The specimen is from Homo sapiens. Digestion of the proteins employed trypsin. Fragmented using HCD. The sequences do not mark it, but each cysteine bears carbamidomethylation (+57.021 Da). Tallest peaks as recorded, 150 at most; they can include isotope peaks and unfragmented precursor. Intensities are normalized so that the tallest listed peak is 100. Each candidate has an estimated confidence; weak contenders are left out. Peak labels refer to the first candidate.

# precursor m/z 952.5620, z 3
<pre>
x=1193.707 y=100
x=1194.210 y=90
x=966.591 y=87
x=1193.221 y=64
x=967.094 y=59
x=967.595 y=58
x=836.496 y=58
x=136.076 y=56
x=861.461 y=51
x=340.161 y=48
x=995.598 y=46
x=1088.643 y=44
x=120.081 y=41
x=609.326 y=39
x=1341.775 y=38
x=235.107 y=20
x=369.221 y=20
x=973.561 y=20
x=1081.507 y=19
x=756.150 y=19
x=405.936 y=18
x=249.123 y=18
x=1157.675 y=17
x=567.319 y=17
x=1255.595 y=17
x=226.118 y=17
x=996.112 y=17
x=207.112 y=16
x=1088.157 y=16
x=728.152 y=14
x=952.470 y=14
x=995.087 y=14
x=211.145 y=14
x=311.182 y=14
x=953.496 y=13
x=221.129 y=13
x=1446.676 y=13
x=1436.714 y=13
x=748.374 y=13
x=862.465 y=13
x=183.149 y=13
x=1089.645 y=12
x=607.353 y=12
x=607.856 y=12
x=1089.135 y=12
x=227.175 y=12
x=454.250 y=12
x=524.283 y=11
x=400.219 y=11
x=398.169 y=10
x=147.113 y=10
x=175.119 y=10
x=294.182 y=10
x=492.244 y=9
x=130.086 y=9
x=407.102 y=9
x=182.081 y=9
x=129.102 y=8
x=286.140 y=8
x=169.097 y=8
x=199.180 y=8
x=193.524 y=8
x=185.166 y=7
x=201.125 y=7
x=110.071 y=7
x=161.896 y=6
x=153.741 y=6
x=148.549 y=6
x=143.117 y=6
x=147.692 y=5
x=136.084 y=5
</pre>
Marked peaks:
mz,ion
110.07,imm(H)
143.12,a2
175.12,y1
294.18,internal-VPP
369.22,y3
400.22,b5
836.50,y8
966.59,y19²⁺
967.09,y19²⁺ 13C
967.60,y19²⁺ 13C2
973.56,y9
995.09,y20²⁺
1088.16,y21²⁺
1157.68,y11
1193.22,y23²⁺
1341.78,y13
Putative IDs:
- GLSAAAPLWGPPGLLLAIALHPALSVPPR, 90%
Modifications: none | Molecular formula: C136H219N35O32 | Explained intensity: 32% | Backbone bonds with an ion: 11 of 28 | Protein match: FAD-dependent oxidoreductase domain-containing protein 2 (FOXRED2, Q8IWF2) | Species: Homo sapiens | Neutral mass: 2854.664 Da